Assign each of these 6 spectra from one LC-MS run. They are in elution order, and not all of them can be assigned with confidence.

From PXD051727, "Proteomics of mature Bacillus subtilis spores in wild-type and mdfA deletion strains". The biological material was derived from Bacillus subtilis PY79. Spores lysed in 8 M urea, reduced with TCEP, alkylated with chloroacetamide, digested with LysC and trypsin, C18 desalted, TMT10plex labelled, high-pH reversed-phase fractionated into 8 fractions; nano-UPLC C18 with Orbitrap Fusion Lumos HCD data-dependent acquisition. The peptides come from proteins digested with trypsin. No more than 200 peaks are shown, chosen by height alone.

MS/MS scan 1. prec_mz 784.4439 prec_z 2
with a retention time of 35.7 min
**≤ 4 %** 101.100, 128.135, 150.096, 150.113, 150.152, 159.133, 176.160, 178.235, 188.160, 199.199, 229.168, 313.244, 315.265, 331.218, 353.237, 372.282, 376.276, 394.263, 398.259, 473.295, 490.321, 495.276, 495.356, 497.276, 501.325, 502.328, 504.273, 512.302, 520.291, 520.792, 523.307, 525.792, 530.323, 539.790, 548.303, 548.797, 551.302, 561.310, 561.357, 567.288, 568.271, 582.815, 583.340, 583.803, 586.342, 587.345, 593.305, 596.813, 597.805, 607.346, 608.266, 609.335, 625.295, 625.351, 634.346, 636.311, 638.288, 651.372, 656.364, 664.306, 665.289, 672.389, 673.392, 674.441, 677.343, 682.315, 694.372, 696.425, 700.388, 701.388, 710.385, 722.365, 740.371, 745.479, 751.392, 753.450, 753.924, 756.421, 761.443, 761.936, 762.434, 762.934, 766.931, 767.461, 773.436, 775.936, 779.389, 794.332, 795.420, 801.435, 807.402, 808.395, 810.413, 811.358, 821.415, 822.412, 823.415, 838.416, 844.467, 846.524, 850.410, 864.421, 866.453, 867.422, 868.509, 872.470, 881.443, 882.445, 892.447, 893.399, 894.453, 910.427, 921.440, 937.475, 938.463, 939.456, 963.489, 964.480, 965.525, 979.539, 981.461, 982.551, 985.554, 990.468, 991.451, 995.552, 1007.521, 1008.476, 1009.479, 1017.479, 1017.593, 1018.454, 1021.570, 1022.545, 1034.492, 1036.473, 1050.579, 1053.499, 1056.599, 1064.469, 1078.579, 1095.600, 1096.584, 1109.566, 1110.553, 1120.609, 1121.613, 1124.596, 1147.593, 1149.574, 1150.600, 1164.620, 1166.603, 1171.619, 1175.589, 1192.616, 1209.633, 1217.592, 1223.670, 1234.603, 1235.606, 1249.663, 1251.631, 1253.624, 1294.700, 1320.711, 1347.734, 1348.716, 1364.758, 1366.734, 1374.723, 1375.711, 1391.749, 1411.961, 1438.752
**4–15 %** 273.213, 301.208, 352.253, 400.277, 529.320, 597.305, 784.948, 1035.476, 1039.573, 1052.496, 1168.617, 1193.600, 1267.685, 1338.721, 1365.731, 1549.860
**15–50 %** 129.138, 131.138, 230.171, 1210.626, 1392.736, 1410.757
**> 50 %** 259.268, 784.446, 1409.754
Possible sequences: not identified
Neutral mass: 1566.873 Da

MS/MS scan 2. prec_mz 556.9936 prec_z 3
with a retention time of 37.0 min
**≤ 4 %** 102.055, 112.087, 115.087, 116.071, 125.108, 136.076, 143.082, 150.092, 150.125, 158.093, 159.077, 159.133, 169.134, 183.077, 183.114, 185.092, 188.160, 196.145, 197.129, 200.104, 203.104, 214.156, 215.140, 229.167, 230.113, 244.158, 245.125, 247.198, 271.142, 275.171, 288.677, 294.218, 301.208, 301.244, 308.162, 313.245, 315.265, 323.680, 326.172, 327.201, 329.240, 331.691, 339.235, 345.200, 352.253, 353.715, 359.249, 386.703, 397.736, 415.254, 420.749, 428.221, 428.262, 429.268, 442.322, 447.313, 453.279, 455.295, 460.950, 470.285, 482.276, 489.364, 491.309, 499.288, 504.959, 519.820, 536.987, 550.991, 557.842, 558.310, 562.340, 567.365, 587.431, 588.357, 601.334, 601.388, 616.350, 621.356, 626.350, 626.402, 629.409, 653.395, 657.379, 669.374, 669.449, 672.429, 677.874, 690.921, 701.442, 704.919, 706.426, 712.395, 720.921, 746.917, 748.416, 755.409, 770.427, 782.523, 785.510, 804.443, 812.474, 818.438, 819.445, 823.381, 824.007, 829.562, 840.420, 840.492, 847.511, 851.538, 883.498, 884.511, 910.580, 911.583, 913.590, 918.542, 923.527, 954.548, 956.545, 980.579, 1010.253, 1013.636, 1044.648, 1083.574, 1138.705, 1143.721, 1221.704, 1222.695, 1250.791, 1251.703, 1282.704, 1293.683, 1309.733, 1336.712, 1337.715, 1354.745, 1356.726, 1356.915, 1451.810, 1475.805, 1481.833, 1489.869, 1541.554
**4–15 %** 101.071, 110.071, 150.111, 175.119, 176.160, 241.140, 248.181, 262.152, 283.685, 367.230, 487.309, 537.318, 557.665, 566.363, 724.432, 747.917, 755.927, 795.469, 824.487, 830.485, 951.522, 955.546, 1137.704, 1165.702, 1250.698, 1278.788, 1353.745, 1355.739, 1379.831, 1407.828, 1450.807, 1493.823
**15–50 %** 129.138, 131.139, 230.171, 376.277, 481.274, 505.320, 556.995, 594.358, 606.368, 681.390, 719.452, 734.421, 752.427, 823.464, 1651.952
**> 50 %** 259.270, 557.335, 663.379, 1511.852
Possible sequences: unidentified
Neutral mass: 1667.959 Da

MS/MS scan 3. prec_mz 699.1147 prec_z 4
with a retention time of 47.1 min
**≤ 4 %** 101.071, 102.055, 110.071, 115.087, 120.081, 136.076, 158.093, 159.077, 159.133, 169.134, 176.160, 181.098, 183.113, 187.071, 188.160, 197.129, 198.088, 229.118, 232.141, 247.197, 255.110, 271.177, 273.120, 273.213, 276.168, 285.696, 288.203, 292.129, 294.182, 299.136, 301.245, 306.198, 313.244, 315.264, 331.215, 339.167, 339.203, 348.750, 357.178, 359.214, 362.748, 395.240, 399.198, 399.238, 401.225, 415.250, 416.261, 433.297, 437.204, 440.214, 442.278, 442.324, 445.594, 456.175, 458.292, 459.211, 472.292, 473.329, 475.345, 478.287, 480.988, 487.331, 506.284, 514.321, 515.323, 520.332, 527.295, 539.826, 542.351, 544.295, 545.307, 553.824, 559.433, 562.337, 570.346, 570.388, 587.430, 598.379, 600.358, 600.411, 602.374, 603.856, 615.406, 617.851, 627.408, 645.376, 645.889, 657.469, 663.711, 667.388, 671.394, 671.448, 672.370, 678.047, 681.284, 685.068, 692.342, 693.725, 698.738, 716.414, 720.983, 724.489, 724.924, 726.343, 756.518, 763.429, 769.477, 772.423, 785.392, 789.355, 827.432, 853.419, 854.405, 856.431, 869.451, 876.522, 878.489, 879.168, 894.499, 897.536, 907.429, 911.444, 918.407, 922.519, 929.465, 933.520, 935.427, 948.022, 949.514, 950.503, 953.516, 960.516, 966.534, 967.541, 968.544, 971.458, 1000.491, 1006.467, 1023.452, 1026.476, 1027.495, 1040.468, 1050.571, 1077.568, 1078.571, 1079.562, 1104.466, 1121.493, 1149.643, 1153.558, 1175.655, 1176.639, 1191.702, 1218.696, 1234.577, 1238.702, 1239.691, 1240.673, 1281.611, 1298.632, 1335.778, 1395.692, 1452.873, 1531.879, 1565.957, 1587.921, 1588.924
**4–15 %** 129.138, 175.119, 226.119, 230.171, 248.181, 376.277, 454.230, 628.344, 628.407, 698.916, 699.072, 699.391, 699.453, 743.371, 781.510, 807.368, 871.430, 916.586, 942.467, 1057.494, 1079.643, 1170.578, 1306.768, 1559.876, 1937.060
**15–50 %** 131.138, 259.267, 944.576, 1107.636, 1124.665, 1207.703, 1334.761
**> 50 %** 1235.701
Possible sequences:
1) (tmt)-K(tmt)HGYYQVPQLDAQDM(ox)EQLR	very high
Modifications: a TMT 6/10/11-plex tag on the N-terminus, a TMT 6/10/11-plex tag on K1 and oxidation on M15
Calculated mass: 2792.4321 Da
Neutral mass: 2792.430 Da
Termini: one end was not made by the enzyme
Peak labels: 1235.70 -> b6; 1334.76 -> b7; 1107.64 -> b5; 1207.70 -> a6; 944.58 -> b4; 131.14 -> tag reporter; 129.14 -> tag reporter; 1306.77 -> a7; 1079.64 -> a5; 230.17 -> intact tag; 942.47 -> y8-CH4SO; 743.37 -> y6-CH4SO; 1057.49 -> y9-CH4SO; 226.12 -> internal PQ; 628.34 -> y5-CH4SO; 871.43 -> y7-CH4SO; 781.51 -> b3; 1559.88 -> b9; 454.23 -> internal PQLD; 175.12 -> y1; 807.37 -> y6; 1170.58 -> y10-CH4SO; 1121.49 -> y9; 136.08 -> imm Y; 110.07 -> imm H; 1006.47 -> y8; 416.26 -> y3; 101.07 -> imm Q; 587.43 -> b1; 545.31 -> y4; 692.34 -> y5; 935.43 -> y7; 1531.88 -> a9; 288.20 -> y2; 362.75 -> b2++; 1395.69 -> y12-CH4SO; 339.20 -> internal PQL; 1234.58 -> y10; 197.13 -> internal VP; 229.12 -> internal LD; 158.09 -> y1-NH3; 716.41 -> b8++; 399.24 -> y3-NH3; 459.21 -> y7-H2O++; 159.08 -> internal DA-CO; 1298.63 -> y11-CH4SO; 1104.47 -> y9-NH3; 918.41 -> y7-NH3; 894.50 -> b11++; 292.13 -> internal YQ; 724.49 -> b2; 271.18 -> y2-NH3; 1026.48 -> y17-H2O++; 357.18 -> internal QLD; 789.36 -> y6-H2O; 445.59 -> b7+++; 527.30 -> y4-H2O; 102.06 -> imm E; 187.07 -> internal DA; 169.13 -> internal VP-CO; 559.43 -> a1

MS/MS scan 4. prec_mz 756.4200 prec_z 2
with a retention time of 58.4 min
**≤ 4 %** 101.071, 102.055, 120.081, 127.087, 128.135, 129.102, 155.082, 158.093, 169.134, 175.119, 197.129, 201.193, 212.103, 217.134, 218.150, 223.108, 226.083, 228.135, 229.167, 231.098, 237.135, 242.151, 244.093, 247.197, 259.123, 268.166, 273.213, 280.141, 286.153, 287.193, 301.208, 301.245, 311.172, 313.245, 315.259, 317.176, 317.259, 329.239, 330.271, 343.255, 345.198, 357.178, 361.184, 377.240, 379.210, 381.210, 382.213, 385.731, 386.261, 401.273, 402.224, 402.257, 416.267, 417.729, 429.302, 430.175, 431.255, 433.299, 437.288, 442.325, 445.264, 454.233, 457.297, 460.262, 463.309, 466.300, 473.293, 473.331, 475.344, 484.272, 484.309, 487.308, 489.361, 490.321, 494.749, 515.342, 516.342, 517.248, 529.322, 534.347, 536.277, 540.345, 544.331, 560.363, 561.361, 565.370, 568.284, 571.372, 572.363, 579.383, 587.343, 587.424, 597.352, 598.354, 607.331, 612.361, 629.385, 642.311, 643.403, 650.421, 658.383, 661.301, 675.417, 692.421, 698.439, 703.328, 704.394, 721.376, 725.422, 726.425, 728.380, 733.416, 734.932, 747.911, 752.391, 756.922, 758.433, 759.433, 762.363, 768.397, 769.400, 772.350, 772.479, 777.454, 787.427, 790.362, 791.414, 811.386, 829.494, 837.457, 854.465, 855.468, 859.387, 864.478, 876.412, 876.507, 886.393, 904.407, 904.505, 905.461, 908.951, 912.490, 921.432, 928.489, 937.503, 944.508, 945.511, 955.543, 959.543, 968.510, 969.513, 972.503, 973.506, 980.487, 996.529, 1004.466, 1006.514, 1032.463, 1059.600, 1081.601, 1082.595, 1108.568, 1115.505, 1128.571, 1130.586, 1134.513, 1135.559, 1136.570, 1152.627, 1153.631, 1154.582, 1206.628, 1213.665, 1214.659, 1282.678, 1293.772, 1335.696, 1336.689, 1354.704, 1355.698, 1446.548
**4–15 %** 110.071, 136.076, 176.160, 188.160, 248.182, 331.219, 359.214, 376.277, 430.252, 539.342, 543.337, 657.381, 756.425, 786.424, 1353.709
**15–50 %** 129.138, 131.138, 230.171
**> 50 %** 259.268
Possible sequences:
1) (tmt)-EALNEWYK(tmt) at M+1	very high
Modifications: a TMT 6/10/11-plex tag on the N-terminus and a TMT 6/10/11-plex tag on K8
Calculated mass: 1509.8233 Da
Neutral mass: 1510.825 Da (M+1 peak)
Peak labels: 131.14 -> tag reporter; 129.14 -> tag reporter; 230.17 -> intact tag; 376.28 -> y1; 430.25 -> b2; 359.21 -> b1; 786.42 -> b5; 331.22 -> a1; 657.38 -> b4; 539.34 -> y2; 543.34 -> b3; 136.08 -> imm Y; 787.43 -> b5 M+1; 758.43 -> a5; 725.42 -> y3; 402.26 -> a2; 968.51 -> y5; 1153.63 -> y7 M+1; 726.43 -> y3 M+1; 658.38 -> b4 M+1; 515.34 -> a3; 1136.57 -> b7 M+1; 972.50 -> b6; 969.51 -> y5 M+1; 944.51 -> a6; 759.43 -> a5 M+1; 540.35 -> y2 M+1; 973.51 -> b6 M+1; 945.51 -> a6 M+1; 854.47 -> y4; 855.47 -> y4 M+1; 128.14 -> tag reporter; 629.39 -> a4; 102.06 -> imm E; 1152.63 -> y7; 516.34 -> a3 M+1; 431.26 -> b2 M+1; 357.18 -> internal LNE; 1081.60 -> y6; 1135.56 -> b7; 430.18 -> internal NEW

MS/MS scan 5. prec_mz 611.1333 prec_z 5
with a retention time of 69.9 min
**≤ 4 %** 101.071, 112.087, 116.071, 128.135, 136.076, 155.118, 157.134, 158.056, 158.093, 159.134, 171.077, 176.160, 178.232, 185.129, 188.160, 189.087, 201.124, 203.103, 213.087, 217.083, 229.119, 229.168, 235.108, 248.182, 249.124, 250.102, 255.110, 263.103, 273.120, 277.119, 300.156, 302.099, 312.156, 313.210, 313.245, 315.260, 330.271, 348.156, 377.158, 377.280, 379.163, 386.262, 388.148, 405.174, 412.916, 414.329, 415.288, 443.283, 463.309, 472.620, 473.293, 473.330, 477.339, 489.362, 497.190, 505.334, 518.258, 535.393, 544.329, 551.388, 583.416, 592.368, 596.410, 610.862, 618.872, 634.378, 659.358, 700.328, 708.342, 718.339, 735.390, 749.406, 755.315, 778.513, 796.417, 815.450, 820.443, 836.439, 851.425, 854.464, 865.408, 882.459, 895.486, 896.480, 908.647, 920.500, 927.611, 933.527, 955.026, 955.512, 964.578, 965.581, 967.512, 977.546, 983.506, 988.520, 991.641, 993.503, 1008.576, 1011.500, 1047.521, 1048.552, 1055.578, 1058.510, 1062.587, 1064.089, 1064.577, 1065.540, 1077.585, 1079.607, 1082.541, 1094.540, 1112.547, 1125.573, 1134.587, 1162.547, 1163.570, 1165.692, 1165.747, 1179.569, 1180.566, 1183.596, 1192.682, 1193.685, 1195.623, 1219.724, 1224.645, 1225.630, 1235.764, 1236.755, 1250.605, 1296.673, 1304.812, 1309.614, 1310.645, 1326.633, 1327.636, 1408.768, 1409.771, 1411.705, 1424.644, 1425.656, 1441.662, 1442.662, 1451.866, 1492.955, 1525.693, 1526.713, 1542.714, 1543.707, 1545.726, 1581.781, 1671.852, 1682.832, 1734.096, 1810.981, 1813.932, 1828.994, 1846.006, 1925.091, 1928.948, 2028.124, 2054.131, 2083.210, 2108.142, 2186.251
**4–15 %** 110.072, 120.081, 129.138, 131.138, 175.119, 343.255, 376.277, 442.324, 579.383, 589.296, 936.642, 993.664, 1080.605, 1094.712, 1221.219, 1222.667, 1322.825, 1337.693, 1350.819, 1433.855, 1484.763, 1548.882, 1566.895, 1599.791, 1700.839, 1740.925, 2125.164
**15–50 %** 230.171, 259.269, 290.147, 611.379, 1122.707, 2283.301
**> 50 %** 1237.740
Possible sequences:
1) (tmt)-LVHK(tmt)GEDLTDFDK(tmt)FEALDDR at M+1	very high
Modifications: a TMT 6/10/11-plex tag on the N-terminus, a TMT 6/10/11-plex tag on K4 and a TMT 6/10/11-plex tag on K13
Calculated mass: 3049.6329 Da
Neutral mass: 3050.630 Da (M+1 peak)
Peak labels: 1237.74 -> b7; 230.17 -> intact tag; 1122.71 -> b6; 290.15 -> y2; 129.14 -> tag reporter; 131.14 -> tag reporter; 442.32 -> b2; 1566.90 -> b10; 936.64 -> b4; 1484.76 -> y10; 1222.67 -> y8; 1094.71 -> a6; 1599.79 -> y11; 993.66 -> b5; 579.38 -> b3; 175.12 -> y1; 120.08 -> imm F; 110.07 -> imm H; 1350.82 -> b8; 343.26 -> b1; 589.30 -> y5; 1700.84 -> y12; 1337.69 -> y9; 1433.86 -> b9-H2O; 1548.88 -> b10-H2O; 1322.83 -> a8; 1219.72 -> b7-H2O; 718.34 -> y6; 659.36 -> internal K(tmt)GED; 865.41 -> y7; 315.26 -> a1; 1828.99 -> b12; 2186.25 -> b13; 908.65 -> a4; 473.29 -> internal DK(tmt); 1810.98 -> b12-H2O; 551.39 -> a3; 405.17 -> y3; 518.26 -> y4; 735.39 -> internal DFDK(tmt); 273.12 -> y2-NH3; 235.11 -> internal DF-CO; 414.33 -> a2; 415.29 -> internal K(tmt)G; 1813.93 -> y13; 700.33 -> y6-H2O; 158.09 -> y1-NH3; 749.41 -> internal DK(tmt)FE; 634.38 -> internal K(tmt)FE; 1451.87 -> b9; 1682.83 -> y12-H2O; 388.15 -> y3-NH3; 544.33 -> internal K(tmt)GE; 201.12 -> internal DL-CO; 277.12 -> internal FE; 1581.78 -> y11-H2O; 477.34 -> internal K(tmt)F-CO; 263.10 -> internal DF; 157.13 -> internal AL-CO; 217.08 -> internal TD; 505.33 -> internal K(tmt)F; 1928.95 -> y14; 249.12 -> internal FE-CO; 302.10 -> internal GED; 348.16 -> internal FEA; 229.12 -> internal DL; 185.13 -> internal AL; 112.09 -> imm R-NH3; 128.14 -> tag reporter; 189.09 -> internal TD-CO; 300.16 -> internal ALD

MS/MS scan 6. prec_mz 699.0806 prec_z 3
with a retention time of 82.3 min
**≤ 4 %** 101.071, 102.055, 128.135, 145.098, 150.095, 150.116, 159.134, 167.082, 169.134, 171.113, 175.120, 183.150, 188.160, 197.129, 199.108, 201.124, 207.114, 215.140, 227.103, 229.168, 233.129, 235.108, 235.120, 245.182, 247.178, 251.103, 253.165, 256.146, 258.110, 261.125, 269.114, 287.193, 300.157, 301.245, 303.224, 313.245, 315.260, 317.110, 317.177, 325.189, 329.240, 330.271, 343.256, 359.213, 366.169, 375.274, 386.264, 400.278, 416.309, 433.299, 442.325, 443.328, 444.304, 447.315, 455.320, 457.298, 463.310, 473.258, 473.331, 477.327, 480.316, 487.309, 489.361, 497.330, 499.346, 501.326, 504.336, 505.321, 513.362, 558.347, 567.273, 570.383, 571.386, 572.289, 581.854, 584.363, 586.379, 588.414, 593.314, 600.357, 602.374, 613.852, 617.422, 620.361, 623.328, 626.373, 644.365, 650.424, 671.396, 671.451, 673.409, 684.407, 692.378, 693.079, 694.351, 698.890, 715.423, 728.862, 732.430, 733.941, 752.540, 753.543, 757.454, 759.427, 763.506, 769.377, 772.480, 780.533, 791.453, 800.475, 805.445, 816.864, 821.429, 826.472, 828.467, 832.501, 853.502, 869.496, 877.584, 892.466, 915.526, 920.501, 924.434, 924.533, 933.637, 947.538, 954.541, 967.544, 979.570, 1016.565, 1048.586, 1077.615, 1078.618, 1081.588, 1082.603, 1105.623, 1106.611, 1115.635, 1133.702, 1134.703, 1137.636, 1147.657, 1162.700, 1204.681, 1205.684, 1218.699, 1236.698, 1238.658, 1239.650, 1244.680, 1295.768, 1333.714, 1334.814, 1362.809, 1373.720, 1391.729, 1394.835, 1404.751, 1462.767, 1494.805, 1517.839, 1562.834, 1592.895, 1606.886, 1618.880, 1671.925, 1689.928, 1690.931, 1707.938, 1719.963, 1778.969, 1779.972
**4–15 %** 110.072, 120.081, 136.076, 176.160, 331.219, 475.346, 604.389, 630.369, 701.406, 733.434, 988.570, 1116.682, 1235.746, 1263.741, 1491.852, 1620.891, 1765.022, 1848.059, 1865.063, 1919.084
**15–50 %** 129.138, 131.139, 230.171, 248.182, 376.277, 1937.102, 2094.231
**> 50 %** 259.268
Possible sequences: none found
Neutral mass: 2094.220 Da